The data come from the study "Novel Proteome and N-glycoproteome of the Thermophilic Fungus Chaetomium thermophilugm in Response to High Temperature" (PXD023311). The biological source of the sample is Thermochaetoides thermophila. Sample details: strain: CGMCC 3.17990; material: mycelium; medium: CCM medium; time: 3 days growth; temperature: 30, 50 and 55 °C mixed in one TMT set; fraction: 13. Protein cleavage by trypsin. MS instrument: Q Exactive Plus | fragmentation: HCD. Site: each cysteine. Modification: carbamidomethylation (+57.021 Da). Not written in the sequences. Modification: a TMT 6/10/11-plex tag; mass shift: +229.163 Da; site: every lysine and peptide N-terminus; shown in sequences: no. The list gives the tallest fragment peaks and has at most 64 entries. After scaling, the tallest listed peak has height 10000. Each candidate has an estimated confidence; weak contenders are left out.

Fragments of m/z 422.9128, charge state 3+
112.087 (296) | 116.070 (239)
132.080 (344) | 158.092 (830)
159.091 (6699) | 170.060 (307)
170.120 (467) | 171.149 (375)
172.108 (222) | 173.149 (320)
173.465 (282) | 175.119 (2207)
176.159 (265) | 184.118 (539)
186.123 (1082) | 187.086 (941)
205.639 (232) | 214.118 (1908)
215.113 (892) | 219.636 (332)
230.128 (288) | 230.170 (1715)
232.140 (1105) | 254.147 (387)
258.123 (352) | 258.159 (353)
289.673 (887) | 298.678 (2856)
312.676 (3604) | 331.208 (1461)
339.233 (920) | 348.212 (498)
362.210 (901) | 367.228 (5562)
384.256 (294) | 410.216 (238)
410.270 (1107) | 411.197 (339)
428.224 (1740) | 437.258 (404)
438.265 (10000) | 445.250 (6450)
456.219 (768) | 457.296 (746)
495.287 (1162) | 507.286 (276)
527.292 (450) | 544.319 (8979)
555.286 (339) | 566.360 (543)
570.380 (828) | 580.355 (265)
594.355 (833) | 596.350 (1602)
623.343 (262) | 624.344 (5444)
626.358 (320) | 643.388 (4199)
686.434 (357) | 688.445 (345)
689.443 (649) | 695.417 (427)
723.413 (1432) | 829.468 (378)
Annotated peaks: y1 at 175.12, y2 at 232.14, y3 at 331.21, y4 at 445.25, y5 at 544.32, y6 at 643.39, y7 at 829.47, b1 at 367.23, b1(2+) at 184.12, b2 at 438.27, b2(2+) at 219.64, b3 at 624.34, b3(2+) at 312.68, b4 at 723.41, b4(2+) at 362.21, y1-NH3 at 158.09, y2-NH3 at 215.11, y4-NH3 at 428.22, y5-NH3 at 527.29, y6-NH3 at 626.36, a1 at 339.23, a2 at 410.27, a3 at 596.35, a4 at 695.42, VN-CO internal at 186.12, VN internal at 214.12, AW-CO internal at 230.13, AW internal at 258.12, R-NH3 immonium at 112.09, W immonium at 159.09, tag ion at 230.17
Likeliest peptide: HAWVVNVGR
Reliability: confident
Other candidates: none
PTMs: only the fixed ones
Elemental formula: C55[13C]4H92N17[15N]O13
Monoisotopic mass: 1265.7196 Da
Precursor mass error: -2.4 ppm
Intensity explained: 81%
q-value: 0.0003
Measured neutral mass: 1265.717 Da